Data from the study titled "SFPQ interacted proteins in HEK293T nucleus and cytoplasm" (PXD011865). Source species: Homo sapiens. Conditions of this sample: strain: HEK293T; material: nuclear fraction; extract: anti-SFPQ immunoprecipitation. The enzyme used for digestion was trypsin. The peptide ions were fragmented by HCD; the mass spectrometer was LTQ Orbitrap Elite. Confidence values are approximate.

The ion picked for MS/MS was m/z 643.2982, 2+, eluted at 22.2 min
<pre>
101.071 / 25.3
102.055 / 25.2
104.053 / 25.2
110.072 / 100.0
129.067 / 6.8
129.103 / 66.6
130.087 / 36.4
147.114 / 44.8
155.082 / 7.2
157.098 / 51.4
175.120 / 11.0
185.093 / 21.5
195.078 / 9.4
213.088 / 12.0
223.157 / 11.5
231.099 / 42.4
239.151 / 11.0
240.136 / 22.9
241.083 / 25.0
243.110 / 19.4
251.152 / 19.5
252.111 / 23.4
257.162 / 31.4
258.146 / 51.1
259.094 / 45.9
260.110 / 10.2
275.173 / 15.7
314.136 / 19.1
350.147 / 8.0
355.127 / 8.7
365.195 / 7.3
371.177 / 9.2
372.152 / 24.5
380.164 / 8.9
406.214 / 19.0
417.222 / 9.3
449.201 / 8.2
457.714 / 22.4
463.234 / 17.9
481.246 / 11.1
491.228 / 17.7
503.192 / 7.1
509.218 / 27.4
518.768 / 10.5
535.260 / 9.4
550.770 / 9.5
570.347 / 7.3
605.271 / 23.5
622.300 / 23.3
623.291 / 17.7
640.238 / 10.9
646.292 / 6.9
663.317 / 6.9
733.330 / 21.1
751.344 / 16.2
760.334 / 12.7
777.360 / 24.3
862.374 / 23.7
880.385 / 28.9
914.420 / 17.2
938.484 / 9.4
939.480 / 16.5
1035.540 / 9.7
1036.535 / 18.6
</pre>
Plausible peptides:
  EELHNQEMQK, near certain
Cleavages seen: 8 of 9 | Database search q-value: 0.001 | Protein's organism: Homo sapiens | Termini: one end was not made by the enzyme | Stretches of unproven order: none
Peaks accounted for:
<pre>
101.071 / 25.3 (imm Q)
102.055 / 25.2 (a1)
104.053 / 25.2 (imm M)
110.072 / 100.0 (imm H)
129.067 / 6.8 (?)
129.103 / 66.6 (y1-H2O)
130.087 / 36.4 (y1-NH3)
147.114 / 44.8 (y1)
155.082 / 7.2 (?)
157.098 / 51.4 (?)
175.120 / 11.0 (?)
185.093 / 21.5 (?)
195.078 / 9.4 (?)
213.088 / 12.0 (?)
223.157 / 11.5 (int LH-CO)
231.099 / 42.4 (a2)
239.151 / 11.0 (?)
240.136 / 22.9 (?)
241.083 / 25.0 (b2-H2O)
243.110 / 19.4 (int NQ)
251.152 / 19.5 (int LH)
252.111 / 23.4 (int HN)
257.162 / 31.4 (y2-H2O)
258.146 / 51.1 (y2-NH3)
259.094 / 45.9 (b2)
260.110 / 10.2 (int MQ)
275.173 / 15.7 (y2)
314.136 / 19.1 (?)
350.147 / 8.0 (?)
355.127 / 8.7 (?)
365.195 / 7.3 (int LHN)
371.177 / 9.2 (?)
372.152 / 24.5 (int NQE)
380.164 / 8.9 (?)
406.214 / 19.0 (y3)
417.222 / 9.3 (?)
449.201 / 8.2 (y7-NH3++)
457.714 / 22.4 (y7++)
463.234 / 17.9 (?)
481.246 / 11.1 (?)
491.228 / 17.7 (b4-H2O)
503.192 / 7.1 (int NQEM)
509.218 / 27.4 (?)
518.768 / 10.5 (?)
535.260 / 9.4 (y4)
550.770 / 9.5 (?)
570.347 / 7.3 (?)
605.271 / 23.5 (b5-H2O)
622.300 / 23.3 (?)
623.291 / 17.7 (?)
640.238 / 10.9 (?)
646.292 / 6.9 (y5-NH3)
663.317 / 6.9 (y5)
733.330 / 21.1 (b6-H2O)
751.344 / 16.2 (b6)
760.334 / 12.7 (y6-NH3)
777.360 / 24.3 (y6)
862.374 / 23.7 (b7-H2O)
880.385 / 28.9 (b7)
914.420 / 17.2 (y7)
938.484 / 9.4 (?)
939.480 / 16.5 (?)
1035.540 / 9.7 (?)
1036.535 / 18.6 (?)
</pre>